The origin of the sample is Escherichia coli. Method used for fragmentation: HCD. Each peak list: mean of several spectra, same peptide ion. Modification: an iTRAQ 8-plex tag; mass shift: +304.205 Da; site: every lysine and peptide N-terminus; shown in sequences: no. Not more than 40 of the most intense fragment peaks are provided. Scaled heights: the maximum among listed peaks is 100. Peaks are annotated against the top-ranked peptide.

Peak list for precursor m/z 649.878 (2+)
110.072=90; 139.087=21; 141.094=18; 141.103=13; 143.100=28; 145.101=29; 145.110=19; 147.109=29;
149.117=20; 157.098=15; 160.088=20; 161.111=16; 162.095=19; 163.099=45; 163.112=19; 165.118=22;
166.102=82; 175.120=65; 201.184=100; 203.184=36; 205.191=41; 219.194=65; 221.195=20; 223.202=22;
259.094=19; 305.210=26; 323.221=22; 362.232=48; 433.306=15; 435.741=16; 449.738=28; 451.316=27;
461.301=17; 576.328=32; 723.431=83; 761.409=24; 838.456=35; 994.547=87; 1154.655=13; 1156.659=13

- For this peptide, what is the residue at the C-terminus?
  R (arginine).

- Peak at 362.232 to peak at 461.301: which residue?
  The gap amounts to 99.069; the matching residue is valine (V) at residue mass 99.068.

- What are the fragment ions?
  175.120 [y1 +R] | 723.431 [y6] | 838.456 [y7 +N(deam)] | 362.232 [b1 +G] | 461.301 [b2 +V] | 576.328 [b3 +N(deam)] | 761.409 [b5 +AN] | 449.738 [b6 2+ +H] | 433.306 [a2] | 110.072 [imm. H] | 305.210 [whole tag]

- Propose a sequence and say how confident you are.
  * GVN(deam)ANHIIR, 0.99

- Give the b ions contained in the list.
  b1, b2, b3, b5 and b6.

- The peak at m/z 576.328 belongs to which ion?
  The peak at m/z 576.328 comes from b3, that is, the first 3 residues (GVN), charge 1+.

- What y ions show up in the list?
  y1, y6 and y7.

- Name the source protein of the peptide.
  Glycerol kinase (glpK, P0A6F3), residues 371 to 379.